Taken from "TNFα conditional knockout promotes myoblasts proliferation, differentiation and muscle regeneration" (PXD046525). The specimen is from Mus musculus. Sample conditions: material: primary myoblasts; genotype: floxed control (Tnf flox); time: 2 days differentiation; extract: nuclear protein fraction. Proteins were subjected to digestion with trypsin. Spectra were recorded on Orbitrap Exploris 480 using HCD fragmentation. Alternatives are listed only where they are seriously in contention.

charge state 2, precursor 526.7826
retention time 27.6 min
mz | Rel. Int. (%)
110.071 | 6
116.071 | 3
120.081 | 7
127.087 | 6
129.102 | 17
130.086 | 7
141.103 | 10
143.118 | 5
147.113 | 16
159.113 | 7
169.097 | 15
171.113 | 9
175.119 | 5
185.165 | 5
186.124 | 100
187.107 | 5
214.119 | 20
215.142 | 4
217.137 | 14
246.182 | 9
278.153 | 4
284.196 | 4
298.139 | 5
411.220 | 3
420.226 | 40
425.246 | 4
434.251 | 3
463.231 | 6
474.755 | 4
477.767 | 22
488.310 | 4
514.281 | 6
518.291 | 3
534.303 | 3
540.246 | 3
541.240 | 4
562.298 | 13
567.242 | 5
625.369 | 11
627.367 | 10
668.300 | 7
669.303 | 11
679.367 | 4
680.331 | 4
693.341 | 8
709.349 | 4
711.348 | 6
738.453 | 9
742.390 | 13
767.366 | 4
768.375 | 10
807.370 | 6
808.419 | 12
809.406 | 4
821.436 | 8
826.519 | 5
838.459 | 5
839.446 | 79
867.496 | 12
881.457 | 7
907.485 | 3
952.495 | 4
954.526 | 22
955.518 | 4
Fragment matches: {"186.124": "a2", "839.446": "y7", "420.226": "y7++", "214.119": "b2", "129.102": "y1-H2O", "147.113": "y1", "562.298": "internal-PN(deam)LHV", "742.390": "y6", "627.367": "y5", "693.341": "internal-PN(deam)LHVM", "130.086": "y1-NH3", "514.281": "y4", "110.071": "imm H", "463.231": "internal-PN(deam)LH", "278.153": "y2"}
Rank 1: NVPN(deam)LHVMK (confident, 99%)
Modifications: deamidation on N4 | Formula: C46H77N13O13S | Monoisotopic mass: 1051.5485 Da | Precursor error: +2.1 ppm | Explained intensity: 51%